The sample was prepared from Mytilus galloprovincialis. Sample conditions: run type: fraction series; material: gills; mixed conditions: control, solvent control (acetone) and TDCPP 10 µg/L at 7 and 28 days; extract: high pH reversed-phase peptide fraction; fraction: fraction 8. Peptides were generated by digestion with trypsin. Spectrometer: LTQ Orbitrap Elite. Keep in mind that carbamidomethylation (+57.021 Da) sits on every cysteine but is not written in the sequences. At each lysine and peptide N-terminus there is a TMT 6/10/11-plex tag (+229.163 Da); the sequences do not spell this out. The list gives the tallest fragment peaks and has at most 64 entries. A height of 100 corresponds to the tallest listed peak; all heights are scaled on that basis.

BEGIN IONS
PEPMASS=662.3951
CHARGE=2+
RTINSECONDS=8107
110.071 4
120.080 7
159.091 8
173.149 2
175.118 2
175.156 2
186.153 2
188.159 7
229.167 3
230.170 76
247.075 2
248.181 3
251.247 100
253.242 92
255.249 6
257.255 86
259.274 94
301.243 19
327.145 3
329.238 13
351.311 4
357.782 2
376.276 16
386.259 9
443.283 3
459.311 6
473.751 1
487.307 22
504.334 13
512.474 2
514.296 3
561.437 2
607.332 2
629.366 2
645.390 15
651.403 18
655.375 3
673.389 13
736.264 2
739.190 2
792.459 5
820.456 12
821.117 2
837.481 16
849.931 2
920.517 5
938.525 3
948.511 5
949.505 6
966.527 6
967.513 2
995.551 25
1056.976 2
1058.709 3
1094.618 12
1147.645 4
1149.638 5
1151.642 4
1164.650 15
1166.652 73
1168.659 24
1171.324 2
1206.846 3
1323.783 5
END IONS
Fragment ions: 376.28 y1 +K | 504.33 y2 +Q | 651.40 y3 +F | 837.48 y4 +W | 938.53 y5 +T | 995.55 y6 +G | 329.24 b1 +V | 386.26 b2 +G | 487.31 b3 +T | 673.39 b4 +W | 820.46 b5 +F | 948.51 b6 +Q | 920.52 y5-H2O | 655.38 b4-H2O | 301.24 a1 | 459.31 a3 | 645.39 a4 | 792.46 a5 | 1323.78 prec | 120.08 imm(F) | 159.09 imm(W) | 230.17 cleaved tag
Hits:
1. VGTWFQK (99%)
Mods: only the fixed ones | Chemical formula: C58[13C]8H100N12[15N]2O14 | Calculated mass: 1322.7753 Da | Mass error: +0.3 ppm | Explained intensity: 34% | Cleavages seen: 6 of 6 | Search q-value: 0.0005 | Neutral mass: 1322.776 Da | Order not shown by the fragments: none